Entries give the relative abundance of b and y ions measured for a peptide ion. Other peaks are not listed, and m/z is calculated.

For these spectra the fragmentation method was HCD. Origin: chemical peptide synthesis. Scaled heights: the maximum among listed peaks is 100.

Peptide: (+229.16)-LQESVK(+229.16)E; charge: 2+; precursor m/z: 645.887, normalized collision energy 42
- 505.3183  100 = y2
- 343.2543  97 = b1
- 687.3875  82 = b4
- 600.3555  81 = b3
- 471.3128  72 = b2
- 691.4188  63 = y4
- 948.5200  59 = y6
- 572.3605  54 = b6^2
- 786.4559  43 = b5
- 820.4614  41 = y5
- 604.3867  24 = y3

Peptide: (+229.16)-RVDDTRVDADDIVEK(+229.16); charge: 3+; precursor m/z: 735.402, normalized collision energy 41
- 376.2757  100 = y1
- 715.3936  70 = b4
- 505.3183  36 = y2
- 745.4066  35 = y11^2
- 600.3667  34 = b3
- 604.3867  31 = y3
- 744.3680  29 = b11^2
- 593.8225  25 = b8^2
- 717.4708  23 = y4
- 686.8546  20 = b10^2
- 386.2713  15 = b1
- 832.4977  14 = y5
- 1018.5618  11 = y7
- 358.2004  9 = b4^2
- 300.6870  8 = b3^2
- 486.7748  6 = b6^2
- 947.5247  6 = y6
- 536.3090  5 = b7^2
- 1133.5887  5 = y8
- 914.9656  4 = b14^2
- 1232.6571  4 = y9
- 485.3397  3 = b2

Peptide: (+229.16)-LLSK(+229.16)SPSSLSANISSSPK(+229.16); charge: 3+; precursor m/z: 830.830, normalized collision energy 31
- 822.4902  100 = b12^2
- 734.4246  86 = y5
- 879.0323  70 = b13^2
- 473.3285  59 = y2
- 729.9503  39 = b10^2
- 765.4688  36 = b11^2
- 686.4342  34 = b9^2
- 647.3926  33 = y4
- 922.5483  31 = b14^2
- 961.5516  21 = y7
- 1009.5803  20 = b16^2
- 847.5087  19 = y6
- 629.8922  18 = b8^2
- 1119.6207  18 = y9
- 560.3605  17 = y3
- 1074.6174  15 = y17^2
- 1032.5887  14 = y8
- 494.3338  13 = b5^2
- 343.2543  12 = b1
- 966.0643  11 = b15^2
- 376.2757  9 = y1
- 450.8178  8 = b4^2
- 456.3383  8 = b2
- 586.3762  8 = b7^2
- 1018.0754  8 = y16^2
- 1503.8217  8 = y13
- 987.6603  5 = b5
- 1371.8612  4 = b9
- 543.3704  3 = b3
- 900.6282  3 = b4
- 974.5594  3 = y15^2
- 1232.7048  3 = y10
- 1458.8932  3 = b10
- 1529.9303  3 = b11
- 1590.8536  3 = y14
- 237.1679  2 = y2^2
- 752.4144  2 = y13^2
- 1319.7368  2 = y11
- 1643.9733  2 = b12
- 1406.7688  1 = y12

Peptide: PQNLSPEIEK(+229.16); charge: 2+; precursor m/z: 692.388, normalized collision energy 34
- 844.4977  100 = y5
- 340.1616  50 = b3
- 226.1186  48 = b2
- 931.5298  42 = y6
- 376.2757  29 = y1
- 505.3183  19 = y2
- 618.4024  17 = y3
- 453.2456  15 = b4
- 540.2776  10 = b5
- 1158.6567  10 = y8
- 747.4450  8 = y4
- 1044.6139  6 = y7
- 422.7525  5 = y5^2

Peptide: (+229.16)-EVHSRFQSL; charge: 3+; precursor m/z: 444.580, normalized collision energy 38
- 359.2128  100 = b1
- 110.0706  92 = Imm-H
- 458.2812  79 = b2
- 419.7403  40 = b5^2
- 557.3038  32 = b7^2
- 132.1019  29 = y1
- 737.3940  29 = y6
- 493.2745  19 = b6^2
- 298.1737  16 = b3^2
- 219.1339  15 = y2
- 595.3401  10 = b3
- 600.8198  8 = b8^2
- 341.6897  5 = b4^2
- 650.3621  4 = y5
- 437.7301  3 = y7^2
- 682.3721  3 = b4
- 874.4530  3 = y7

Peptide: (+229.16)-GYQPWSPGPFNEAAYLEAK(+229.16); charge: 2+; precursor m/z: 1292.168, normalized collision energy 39
- 578.3136  100 = b3
- 450.2550  47 = b2
- 447.3128  37 = y2
- 376.2757  31 = y1
- 948.4777  29 = b6
- 861.4457  25 = b5
- 576.3555  20 = y3
- 689.4395  19 = y4
- 287.1917  18 = b1
- 852.5028  17 = y5
- 923.5400  14 = y6
- 994.5771  13 = y7
- 675.3663  9 = b4
- 818.4326  8 = y13^2
- 1635.8580  7 = y13
- 1102.5519  5 = b8
- 1123.6196  4 = y8
- 1237.6626  4 = y9
- 1481.7838  3 = y11
- 741.3955  2 = y11^2
- 1538.8052  2 = y12
- 1722.8900  2 = y14
- 861.9487  1 = y14^2
- 1460.7161  1 = b11

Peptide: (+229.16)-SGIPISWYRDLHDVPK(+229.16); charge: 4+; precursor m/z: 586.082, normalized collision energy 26
- 473.3285  100 = y2
- 590.6439  76 = b13^3
- 702.8773  36 = b10^2
- 487.3078  35 = b3
- 759.4193  31 = b11^2
- 885.4623  19 = b13^2
- 237.1679  18 = y2^2
- 376.2757  18 = y1
- 822.9384  12 = y11^2
- 623.6667  9 = b14^3
- 687.4238  9 = y4
- 572.3969  8 = y3
- 552.3016  7 = b12^3
- 934.9965  6 = b14^2
- 697.4446  5 = b5
- 469.2870  4 = y6^2
- 779.4224  4 = y10^2
- 827.9488  4 = b12^2
- 374.2237  3 = b2
- 645.3638  3 = b9^2
- 686.3828  3 = y9^2
- 784.4766  3 = b6
- 879.4805  3 = y12^2
- 412.7450  2 = y5^2
- 619.0070  1 = y13^3
- 928.0068  1 = y13^2
- 970.5559  1 = b7

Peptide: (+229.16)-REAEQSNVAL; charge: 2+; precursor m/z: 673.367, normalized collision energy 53
- 715.3936  100 = b4
- 422.2297  99 = b5^2
- 132.1019  75 = y1
- 386.2713  49 = b1
- 203.1390  30 = y2
- 522.7672  30 = b7^2
- 1044.5271  30 = b7
- 843.4522  27 = b5
- 515.3139  25 = b2
- 465.7458  24 = b6^2
- 586.3510  24 = b3
- 930.4843  10 = b6

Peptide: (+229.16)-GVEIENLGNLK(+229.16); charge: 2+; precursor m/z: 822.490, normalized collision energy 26
- 376.2757  100 = y1
- 515.3027  76 = b3
- 757.4293  66 = b5
- 887.5512  62 = y6
- 660.4242  61 = y4
- 1016.5938  48 = y7
- 984.5563  41 = b7
- 1129.6779  40 = y8
- 1268.7048  37 = b10
- 628.3867  34 = b4
- 871.4723  34 = b6
- 1155.6207  32 = b9
- 1258.7205  31 = y9
- 489.3598  30 = y2
- 386.2601  27 = b2
- 773.5082  26 = y5
- 1041.5778  17 = b8
- 287.1917  16 = b1
- 1357.7888  15 = y10
- 603.4027  14 = y3

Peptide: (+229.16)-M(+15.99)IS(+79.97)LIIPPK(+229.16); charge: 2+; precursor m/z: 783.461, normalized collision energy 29
- 570.3813  100 = y3
- 683.4653  21 = y4
- 996.5402  21 = b6
- 376.2757  16 = y1
- 883.4562  11 = b5
- 377.2056  9 = b1
- 473.3285  7 = y2
- 490.2897  5 = b2
- 796.5494  5 = y5
- 909.6335  5 = y6
- 770.3721  1 = b4
- 1076.6318  1 = y7

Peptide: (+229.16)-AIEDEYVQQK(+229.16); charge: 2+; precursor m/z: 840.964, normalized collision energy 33
- 414.2914  100 = b2
- 658.3609  91 = b4
- 301.2073  88 = b1
- 632.3929  66 = y3
- 376.2757  60 = y1
- 787.4035  57 = b5
- 950.4669  56 = b6
- 504.3343  53 = y2
- 1023.5672  48 = y6
- 1049.5353  43 = b7
- 543.3340  42 = b3
- 731.4613  36 = y4
- 894.5247  32 = y5
- 1267.6367  31 = y8
- 1138.5941  27 = y7
- 1177.5939  26 = b8
- 1380.7208  21 = y9
- 1305.6525  15 = b9

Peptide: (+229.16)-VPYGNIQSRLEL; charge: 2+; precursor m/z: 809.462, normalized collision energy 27
- 329.2386  100 = b1
- 1289.6848  24 = y11
- 743.9144  11 = b11^2
- 645.3461  9 = y11^2
- 622.8511  5 = b9^2
- 679.3931  2 = b10^2
- 589.3547  1 = b3
- 617.3617  1 = y5
- 745.4203  1 = y6
- 760.4191  1 = b5
- 873.5032  1 = b6
- 1029.5687  1 = y9